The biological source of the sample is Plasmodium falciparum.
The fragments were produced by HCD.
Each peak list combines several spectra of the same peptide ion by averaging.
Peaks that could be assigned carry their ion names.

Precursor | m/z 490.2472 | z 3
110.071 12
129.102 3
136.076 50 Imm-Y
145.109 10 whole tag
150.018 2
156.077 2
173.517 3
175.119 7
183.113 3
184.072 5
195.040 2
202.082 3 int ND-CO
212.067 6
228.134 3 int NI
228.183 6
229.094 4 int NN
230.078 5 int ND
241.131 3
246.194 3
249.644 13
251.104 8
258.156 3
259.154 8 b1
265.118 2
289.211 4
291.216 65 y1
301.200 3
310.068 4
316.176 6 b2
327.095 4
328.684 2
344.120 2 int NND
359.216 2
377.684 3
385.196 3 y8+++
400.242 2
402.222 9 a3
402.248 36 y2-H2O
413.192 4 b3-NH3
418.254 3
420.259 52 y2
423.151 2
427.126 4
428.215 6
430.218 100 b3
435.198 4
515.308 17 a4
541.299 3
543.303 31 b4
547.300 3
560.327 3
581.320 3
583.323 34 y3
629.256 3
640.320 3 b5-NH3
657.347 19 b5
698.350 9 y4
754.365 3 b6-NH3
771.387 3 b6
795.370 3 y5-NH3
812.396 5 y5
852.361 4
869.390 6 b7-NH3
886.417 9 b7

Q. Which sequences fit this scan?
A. (itraq4)-NGNINNDYEK(itraq4) (prob. 99%)